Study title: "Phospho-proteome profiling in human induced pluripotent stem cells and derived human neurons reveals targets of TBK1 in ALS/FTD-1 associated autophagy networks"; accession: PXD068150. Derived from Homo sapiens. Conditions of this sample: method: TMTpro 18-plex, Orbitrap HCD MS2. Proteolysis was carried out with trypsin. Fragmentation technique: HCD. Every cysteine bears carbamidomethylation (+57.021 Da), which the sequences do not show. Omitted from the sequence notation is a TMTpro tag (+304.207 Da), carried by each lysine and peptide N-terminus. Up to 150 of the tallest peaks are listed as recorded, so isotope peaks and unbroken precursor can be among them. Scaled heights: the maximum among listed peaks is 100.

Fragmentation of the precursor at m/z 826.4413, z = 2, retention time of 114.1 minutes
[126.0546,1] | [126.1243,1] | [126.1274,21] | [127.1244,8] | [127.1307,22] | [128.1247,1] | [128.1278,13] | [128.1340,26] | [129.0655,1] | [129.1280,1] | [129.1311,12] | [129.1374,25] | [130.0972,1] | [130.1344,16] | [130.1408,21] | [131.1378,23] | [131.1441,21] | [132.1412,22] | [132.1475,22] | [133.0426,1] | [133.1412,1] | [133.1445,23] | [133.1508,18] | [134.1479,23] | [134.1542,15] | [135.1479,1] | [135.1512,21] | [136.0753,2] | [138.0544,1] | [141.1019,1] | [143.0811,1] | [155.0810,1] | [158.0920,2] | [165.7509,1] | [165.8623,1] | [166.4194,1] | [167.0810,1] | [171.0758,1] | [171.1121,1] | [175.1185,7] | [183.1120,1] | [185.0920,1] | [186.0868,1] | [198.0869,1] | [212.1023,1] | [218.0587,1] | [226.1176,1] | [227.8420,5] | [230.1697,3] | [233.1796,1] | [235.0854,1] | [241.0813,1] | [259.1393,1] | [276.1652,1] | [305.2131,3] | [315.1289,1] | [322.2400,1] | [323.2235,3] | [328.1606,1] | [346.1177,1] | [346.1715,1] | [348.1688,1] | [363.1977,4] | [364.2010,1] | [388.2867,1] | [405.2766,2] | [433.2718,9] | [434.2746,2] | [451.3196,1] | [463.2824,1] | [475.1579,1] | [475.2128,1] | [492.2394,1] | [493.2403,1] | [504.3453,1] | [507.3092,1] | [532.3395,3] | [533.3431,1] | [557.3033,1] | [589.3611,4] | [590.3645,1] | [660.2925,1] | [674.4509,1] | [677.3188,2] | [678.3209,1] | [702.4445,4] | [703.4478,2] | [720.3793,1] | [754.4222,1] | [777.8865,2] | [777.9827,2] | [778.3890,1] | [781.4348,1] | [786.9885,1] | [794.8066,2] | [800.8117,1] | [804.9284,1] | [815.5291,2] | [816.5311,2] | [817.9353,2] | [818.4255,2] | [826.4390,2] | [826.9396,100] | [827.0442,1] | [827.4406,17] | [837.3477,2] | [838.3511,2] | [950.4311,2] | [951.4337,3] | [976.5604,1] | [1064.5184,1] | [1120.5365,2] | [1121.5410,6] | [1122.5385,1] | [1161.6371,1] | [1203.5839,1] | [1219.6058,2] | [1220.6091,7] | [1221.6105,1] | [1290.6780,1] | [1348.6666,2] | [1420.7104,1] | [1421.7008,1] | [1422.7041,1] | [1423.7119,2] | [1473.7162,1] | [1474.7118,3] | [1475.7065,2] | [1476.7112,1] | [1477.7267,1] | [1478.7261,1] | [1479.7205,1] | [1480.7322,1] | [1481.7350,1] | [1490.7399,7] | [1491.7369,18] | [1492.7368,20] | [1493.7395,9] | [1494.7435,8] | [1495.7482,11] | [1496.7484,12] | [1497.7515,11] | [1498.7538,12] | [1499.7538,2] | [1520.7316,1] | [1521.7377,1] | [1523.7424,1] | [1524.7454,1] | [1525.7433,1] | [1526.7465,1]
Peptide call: QVGIICGQESTR [99%]
Error: -0.2 ppm; Intensity explained: 57%
Fragment annotation:
* 126.1243 = reporter ion
* 126.1274 = reporter ion
* 127.1244 = reporter ion
* 127.1307 = reporter ion
* 128.1247 = reporter ion
* 128.1278 = reporter ion
* 128.1340 = reporter ion
* 129.1280 = reporter ion
* 129.1311 = reporter ion
* 129.1374 = reporter ion
* 130.1344 = reporter ion
* 130.1408 = reporter ion
* 131.1378 = reporter ion
* 131.1441 = reporter ion
* 132.1412 = reporter ion
* 132.1475 = reporter ion
* 133.0426 = imm C(cam)
* 133.1412 = reporter ion
* 133.1445 = reporter ion
* 133.1508 = reporter ion
* 134.1479 = reporter ion
* 134.1542 = reporter ion
* 135.1479 = reporter ion
* 135.1512 = reporter ion
* 158.0920 = y1-NH3+
* 175.1185 = y1+
* 259.1393 = y2-NH3+
* 276.1652 = y2+
* 305.2131 = cleaved tag
* 315.1289 = internal GQE
* 346.1177 = internal CGQ
* 346.1715 = y3-NH3+
* 363.1977 = y3+
* 364.2010 = y3+ M+1
* 405.2766 = a1+
* 433.2718 = b1+
* 434.2746 = b1+ M+1
* 475.1579 = internal CGQE
* 475.2128 = y4-NH3+
* 492.2394 = y4+
* 504.3453 = a2+
* 532.3395 = b2+
* 533.3431 = b2+ M+1
* 589.3611 = b3+
* 590.3645 = b3+ M+1
* 660.2925 = y6-NH3+
* 674.4509 = a4+
* 677.3188 = y6+
* 678.3209 = y6+ M+1
* 702.4445 = b4+
* 703.4478 = b4+ M+1
* 815.5291 = b5+
* 816.5311 = b5+ M+1
* 826.4390 = parent++
* 837.3477 = y7+
* 838.3511 = y7+ M+1
* 950.4311 = y8+
* 1120.5365 = y10+
* 1219.6058 = y11+